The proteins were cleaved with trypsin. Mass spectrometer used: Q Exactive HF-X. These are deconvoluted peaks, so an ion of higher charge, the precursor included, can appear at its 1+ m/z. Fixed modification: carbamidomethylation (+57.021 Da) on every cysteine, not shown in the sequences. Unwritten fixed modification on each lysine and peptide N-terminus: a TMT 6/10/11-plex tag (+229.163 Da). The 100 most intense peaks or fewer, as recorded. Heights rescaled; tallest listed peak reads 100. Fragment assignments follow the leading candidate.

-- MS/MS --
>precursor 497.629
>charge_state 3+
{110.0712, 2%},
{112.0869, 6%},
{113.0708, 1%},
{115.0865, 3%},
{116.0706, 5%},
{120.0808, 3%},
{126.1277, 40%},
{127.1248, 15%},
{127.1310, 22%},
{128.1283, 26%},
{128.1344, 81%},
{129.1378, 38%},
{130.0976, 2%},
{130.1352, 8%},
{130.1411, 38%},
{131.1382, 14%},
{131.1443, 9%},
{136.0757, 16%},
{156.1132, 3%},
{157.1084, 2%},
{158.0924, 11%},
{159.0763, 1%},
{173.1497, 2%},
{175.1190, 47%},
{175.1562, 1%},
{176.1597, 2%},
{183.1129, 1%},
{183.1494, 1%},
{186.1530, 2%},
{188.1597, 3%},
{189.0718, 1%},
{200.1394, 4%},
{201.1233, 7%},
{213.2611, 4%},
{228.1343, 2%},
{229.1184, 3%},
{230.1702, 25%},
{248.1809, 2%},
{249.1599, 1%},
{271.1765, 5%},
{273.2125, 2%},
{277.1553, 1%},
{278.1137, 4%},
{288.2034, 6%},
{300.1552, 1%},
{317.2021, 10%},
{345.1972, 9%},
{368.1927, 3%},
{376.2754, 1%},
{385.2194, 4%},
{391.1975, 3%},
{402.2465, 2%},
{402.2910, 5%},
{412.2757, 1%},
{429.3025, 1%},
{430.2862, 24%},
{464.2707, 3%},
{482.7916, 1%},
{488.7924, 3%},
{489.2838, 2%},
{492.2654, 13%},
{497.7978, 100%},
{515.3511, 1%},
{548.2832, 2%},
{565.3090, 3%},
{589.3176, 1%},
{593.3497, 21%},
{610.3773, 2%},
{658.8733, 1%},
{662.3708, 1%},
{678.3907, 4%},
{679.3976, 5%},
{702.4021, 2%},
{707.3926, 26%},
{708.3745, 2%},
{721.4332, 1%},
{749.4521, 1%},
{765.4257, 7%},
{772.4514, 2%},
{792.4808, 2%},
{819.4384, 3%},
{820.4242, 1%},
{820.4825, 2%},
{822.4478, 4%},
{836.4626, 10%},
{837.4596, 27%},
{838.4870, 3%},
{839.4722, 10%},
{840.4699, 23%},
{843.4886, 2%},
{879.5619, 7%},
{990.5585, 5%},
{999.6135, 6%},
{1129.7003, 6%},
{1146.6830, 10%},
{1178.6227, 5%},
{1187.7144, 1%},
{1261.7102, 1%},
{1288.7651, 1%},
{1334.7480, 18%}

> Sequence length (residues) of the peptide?
Number of residues: 9.

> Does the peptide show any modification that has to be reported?
Negative.

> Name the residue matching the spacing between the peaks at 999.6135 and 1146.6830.
That is a gap of 147.0695, so it matches phenylalanine (F) (residue mass 147.0684).

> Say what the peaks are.
175.1190 -> y(1) +R | 999.6135 -> y(7) | 1146.6830 -> y(8) +F | 345.1972 -> b(1) +D | 492.2654 -> b(2) +F | 589.3176 -> b(3) +P | 702.4021 -> b(4) +I | 1187.7144 -> b(7) +AKG | 157.1084 -> y(1)-H2O | 158.0924 -> y(1)-NH3 | 772.4514 -> y(5)-NH3 | 317.2021 -> a(1) | 464.2707 -> a(2) | 112.0869 -> immonium R-NH3 | 120.0808 -> immonium F | 230.1702 -> cleaved tag | 126.1277 -> reporter ion | 127.1248 -> reporter ion | 127.1310 -> reporter ion | 128.1283 -> reporter ion | 128.1344 -> reporter ion | 129.1378 -> reporter ion | 130.1352 -> reporter ion | 130.1411 -> reporter ion | 131.1382 -> reporter ion | 131.1443 -> reporter ion

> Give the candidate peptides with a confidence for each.
DFPIAKGER (0.99)